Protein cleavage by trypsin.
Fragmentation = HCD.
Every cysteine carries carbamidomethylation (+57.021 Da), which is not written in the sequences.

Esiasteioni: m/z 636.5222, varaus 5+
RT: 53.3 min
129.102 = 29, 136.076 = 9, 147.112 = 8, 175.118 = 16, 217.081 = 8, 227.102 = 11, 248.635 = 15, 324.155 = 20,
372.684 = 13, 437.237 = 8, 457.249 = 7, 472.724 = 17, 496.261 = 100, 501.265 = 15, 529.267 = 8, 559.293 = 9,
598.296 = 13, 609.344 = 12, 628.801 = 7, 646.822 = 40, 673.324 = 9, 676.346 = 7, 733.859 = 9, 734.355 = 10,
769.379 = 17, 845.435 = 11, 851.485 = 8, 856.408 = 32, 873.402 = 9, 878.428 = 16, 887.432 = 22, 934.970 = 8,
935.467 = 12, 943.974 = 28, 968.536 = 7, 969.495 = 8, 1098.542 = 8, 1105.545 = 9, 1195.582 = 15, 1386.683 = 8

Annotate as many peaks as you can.
mz,ion
175.118,y1
496.261,y4
248.635,y4++
609.344,y5
769.379,y6
856.408,y7
969.495,y8
1098.542,y9
1195.582,y10
598.296,y10++
646.822,y11++
457.249,b4
673.324,b6
372.684,b7++
873.402,b8
472.724,b9++
529.267,b10++
1386.683,b13
887.432,b17++
943.974,b18++
1105.545,b21++
878.428,b17-H2O++
934.970,b18-H2O++
935.467,b18-NH3++
217.081,SE internal
227.102,PE internal
324.155,PPE internal
437.237,LPPE internal

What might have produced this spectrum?
  RKGDSEAEALSEIKDGSLPPELSCIPSHR | 99%

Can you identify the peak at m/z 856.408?
The m/z 856.408 peak is y7, meaning the last 7 residues (SCIPSHR), charge 1+.

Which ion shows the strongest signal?
The m/z 496.261 peak is y4, meaning the last 4 residues (PSHR), charge 1+.

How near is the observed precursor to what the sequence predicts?
theoretical_mz=636.5218; error=+0.7 ppm.

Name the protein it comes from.
FK506-binding protein 15 (FKBP15, Q5T1M5), residues 1008 to 1036.